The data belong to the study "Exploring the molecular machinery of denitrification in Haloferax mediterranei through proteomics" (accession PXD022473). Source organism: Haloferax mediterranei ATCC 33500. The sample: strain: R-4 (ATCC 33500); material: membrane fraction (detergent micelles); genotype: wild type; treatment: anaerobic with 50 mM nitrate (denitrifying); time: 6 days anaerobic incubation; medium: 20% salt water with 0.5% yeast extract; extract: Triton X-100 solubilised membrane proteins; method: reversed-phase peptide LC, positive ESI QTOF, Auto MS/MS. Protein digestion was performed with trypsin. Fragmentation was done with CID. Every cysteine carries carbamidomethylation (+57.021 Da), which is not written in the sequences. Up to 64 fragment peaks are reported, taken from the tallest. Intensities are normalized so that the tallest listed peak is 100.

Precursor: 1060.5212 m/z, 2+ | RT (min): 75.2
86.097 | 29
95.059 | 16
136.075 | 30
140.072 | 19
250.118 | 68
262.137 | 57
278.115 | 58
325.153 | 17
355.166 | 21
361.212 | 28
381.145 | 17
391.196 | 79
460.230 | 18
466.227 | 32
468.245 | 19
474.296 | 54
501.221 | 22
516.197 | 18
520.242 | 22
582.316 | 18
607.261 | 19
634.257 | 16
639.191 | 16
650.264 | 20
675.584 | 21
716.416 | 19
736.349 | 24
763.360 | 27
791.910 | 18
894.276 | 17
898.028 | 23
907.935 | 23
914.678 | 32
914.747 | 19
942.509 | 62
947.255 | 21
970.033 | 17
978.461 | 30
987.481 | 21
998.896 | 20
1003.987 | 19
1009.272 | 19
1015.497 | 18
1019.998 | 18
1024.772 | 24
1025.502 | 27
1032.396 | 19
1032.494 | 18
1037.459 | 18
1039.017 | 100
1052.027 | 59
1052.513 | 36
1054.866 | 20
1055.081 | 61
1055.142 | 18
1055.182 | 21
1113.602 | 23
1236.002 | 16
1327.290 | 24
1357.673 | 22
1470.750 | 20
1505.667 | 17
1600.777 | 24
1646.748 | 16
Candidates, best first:
  NYIESGVDEK[Carbamyl]PEELLVDK (confidence 90%)
Mods: carbamylation on K10 | Formula: C92H146N22O35 | Calculated mass: 2119.0321 Da | Precursor mass error: -2.0 ppm | Explained intensity: 43% | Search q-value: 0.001 | Protein: Catalase-peroxidase (perA, I3R5Q4) | Order taken from the database: N1-Y2, G6-V7, D8-E9, P11-E12, E13-L14
Peak labels:
y2 +DK: 262.137
y3 +V: 361.212
y4 +L: 474.296
y6 +EL: 716.416
y8 +PE: 942.509
y9 +K[Carbamyl]: 1113.602
y11 +DE: 1357.673
y14 +SGV: 1600.777
b2 +NY: 278.115
b3 +I: 391.196
b4 +E: 520.242
b5 +S: 607.261
b7 +GV: 763.360
b14: 1646.748
b17++ +LVD: 987.481
y14-H2O++: 791.910
b17-H2O++: 978.461
a2: 250.118
precursor-NH3++: 1052.027
immonium L/I: 86.097
immonium Y: 136.075